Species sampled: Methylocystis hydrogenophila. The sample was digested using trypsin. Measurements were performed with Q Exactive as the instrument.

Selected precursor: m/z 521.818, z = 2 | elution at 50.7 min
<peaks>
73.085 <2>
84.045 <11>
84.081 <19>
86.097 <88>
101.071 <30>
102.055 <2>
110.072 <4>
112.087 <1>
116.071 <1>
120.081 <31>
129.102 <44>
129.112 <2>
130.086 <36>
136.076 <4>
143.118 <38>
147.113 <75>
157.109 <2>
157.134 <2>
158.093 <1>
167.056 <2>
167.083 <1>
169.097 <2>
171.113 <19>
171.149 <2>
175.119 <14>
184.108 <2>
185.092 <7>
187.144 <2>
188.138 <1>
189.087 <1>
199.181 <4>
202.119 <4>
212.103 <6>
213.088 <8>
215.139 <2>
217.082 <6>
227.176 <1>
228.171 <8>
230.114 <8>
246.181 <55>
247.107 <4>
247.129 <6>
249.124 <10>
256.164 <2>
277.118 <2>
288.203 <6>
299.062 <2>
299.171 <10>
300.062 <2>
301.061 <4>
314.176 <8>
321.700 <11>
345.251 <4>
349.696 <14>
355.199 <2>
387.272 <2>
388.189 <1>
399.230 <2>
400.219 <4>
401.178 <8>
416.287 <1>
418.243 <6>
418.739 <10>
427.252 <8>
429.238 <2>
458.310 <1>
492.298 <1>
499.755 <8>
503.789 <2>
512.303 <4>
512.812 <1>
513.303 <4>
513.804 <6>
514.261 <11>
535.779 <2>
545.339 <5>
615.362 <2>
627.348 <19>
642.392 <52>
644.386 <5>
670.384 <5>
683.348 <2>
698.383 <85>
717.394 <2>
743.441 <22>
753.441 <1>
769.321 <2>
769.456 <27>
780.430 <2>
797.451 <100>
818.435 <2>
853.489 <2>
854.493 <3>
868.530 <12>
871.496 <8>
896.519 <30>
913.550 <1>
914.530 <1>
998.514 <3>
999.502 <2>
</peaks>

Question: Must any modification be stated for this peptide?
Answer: Modifications to report: none.

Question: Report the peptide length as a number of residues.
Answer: 9 amino acid residues.

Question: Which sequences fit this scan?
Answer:
1. REDILAVVK (confidence 99%)

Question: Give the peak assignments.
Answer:
797.451,b7
86.097,immonium L/I
698.383,b6
147.113,y1
246.181,y2
129.102,y1-H2O
143.118,internal AV-CO
130.086,y1-NH3
896.519,b8
769.456,a7
84.081,immonium K-NH3
627.348,b5
171.113,internal AV
349.696,b6++
868.530,a8
84.045,immonium E-H2O
514.261,b4
249.124,b4-NH3++
228.171,y2-H2O
314.176,b5++
401.178,b3
670.384,a6
513.303,parent-NH3++
199.181,internal IL-CO
345.251,y3
399.230,b7++
102.055,immonium E
780.430,b7-NH3
129.112,a1
512.812,parent-H2O++
416.287,y4
227.176,internal IL
112.087,immonium R-NH3

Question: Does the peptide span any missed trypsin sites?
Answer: 1 skipped, after R1.

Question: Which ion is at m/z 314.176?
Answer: Identity of m/z 314.176: b5++ - the first 5 residues (REDIL), charge 2+.

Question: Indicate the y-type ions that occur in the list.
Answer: y1, y2, y3 and y4.

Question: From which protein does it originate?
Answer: DNA-directed RNA polymerase subunit beta (rpoB, A0A9W6LR74, Methylocystis echinoides), residues 434 to 442 (shared; other genes: 1).